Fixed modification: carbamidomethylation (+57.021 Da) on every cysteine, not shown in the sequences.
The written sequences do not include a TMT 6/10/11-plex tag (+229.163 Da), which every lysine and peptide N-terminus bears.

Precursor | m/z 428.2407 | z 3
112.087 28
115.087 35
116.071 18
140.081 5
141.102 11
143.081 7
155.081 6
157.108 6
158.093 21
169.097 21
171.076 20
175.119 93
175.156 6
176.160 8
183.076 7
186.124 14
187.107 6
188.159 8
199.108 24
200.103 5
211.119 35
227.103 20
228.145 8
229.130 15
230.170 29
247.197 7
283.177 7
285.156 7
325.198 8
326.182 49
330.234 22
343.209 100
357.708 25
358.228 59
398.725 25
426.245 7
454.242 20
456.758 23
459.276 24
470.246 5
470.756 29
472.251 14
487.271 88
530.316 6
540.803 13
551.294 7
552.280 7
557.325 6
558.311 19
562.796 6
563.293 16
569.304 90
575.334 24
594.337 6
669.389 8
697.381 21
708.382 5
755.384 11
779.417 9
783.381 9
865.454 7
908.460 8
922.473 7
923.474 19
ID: QEARPEPAR
Assignment confidence: secure, 99%
Alternative assignments: none
Chemical formula: C51[13C]4H92N17[15N]O17 | Calculated mass: 1281.6992 Da | Protein: Double-stranded RNA-specific adenosine deaminase (ADAR, P55265) | Position in protein: 423-431 | Residues the ladder does not order: P7-A8
Ion assignments:
112.087 28 imm. R-17
115.087 35 unassigned
116.071 18 unassigned
140.081 5 unassigned
141.102 11 int PA-28
143.081 7 unassigned
155.081 6 unassigned
157.108 6 y1-18
158.093 21 y1-17
169.097 21 int PA
171.076 20 unassigned
175.119 93 y1
175.156 6 unassigned
176.160 8 unassigned
183.076 7 unassigned
186.124 14 unassigned
187.107 6 unassigned
188.159 8 unassigned
199.108 24 int PE-28
200.103 5 unassigned
211.119 35 unassigned
227.103 20 int PE
228.145 8 y2-18
229.130 15 y2-17
230.170 29 cleaved tag
247.197 7 unassigned
283.177 7 unassigned
285.156 7 y5^2
325.198 8 y3-18
326.182 49 y3-17
330.234 22 a1
343.209 100 y3
357.708 25 b4^2
358.228 59 b1
398.725 25 y7^2
426.245 7 unassigned
454.242 20 y4-18
456.758 23 unassigned
459.276 24 a2
470.246 5 b2-17
470.756 29 b6^2
472.251 14 y4
487.271 88 b2
530.316 6 a3
540.803 13 unassigned
551.294 7 y5-18
552.280 7 y5-17
557.325 6 unassigned
558.311 19 b3
562.796 6 unassigned
563.293 16 unassigned
569.304 90 y5
575.334 24 unassigned
594.337 6 unassigned
669.389 8 unassigned
697.381 21 b4-17
708.382 5 y6-17
755.384 11 unassigned
779.417 9 y7-17
783.381 9 unassigned
865.454 7 unassigned
908.460 8 y8-17
922.473 7 unassigned
923.474 19 b6-17

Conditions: Taxonomy: Homo sapiens. Recorded for this sample: strain: KKU-213; material: biliary tract cancer cells; extract: whole proteome. Digestion: trypsin. Measured on Q Exactive.